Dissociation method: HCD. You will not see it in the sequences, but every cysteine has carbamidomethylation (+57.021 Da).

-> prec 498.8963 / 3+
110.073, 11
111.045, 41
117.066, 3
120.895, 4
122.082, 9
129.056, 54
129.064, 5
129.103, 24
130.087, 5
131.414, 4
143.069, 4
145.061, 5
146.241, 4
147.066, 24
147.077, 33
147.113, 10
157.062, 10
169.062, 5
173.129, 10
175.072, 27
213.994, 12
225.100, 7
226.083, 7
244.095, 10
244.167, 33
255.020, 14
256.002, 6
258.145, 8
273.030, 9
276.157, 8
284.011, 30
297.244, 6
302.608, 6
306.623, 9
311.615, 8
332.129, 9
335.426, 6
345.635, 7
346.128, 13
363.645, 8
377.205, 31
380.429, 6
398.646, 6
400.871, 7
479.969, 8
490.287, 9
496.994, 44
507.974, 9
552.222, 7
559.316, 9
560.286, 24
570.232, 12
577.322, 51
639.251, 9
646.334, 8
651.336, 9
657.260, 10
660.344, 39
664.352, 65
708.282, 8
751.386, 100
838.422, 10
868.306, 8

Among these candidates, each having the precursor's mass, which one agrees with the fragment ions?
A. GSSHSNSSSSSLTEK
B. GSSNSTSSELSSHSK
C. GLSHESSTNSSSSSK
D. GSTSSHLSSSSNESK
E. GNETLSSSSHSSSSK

Candidate A. Matched ions (b and y): 11 for A, 3 for B, 2 for C, 2 for D and 1 for E.

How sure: confident, 99%
Labelled peaks: 147.113: y1, 276.157: y2, 377.205: y3, 490.287: y4, 577.322: y5, 664.352: y6, 751.386: y7, 838.422: y8, 145.061: b2, 570.232: b6, 657.260: b7, 129.103: y1-H2O, 130.087: y1-NH3, 258.145: y2-H2O, 559.316: y5-H2O, 560.286: y5-NH3, 646.334: y6-H2O, 552.222: b6-H2O, 639.251: b7-H2O, 363.645: b8-H2O 2+, 117.066: a2, 147.077: int(SS-CO), 157.062: int(SS-H2O), 175.072: int(SS), 225.100: int(SH), 110.073: imm. H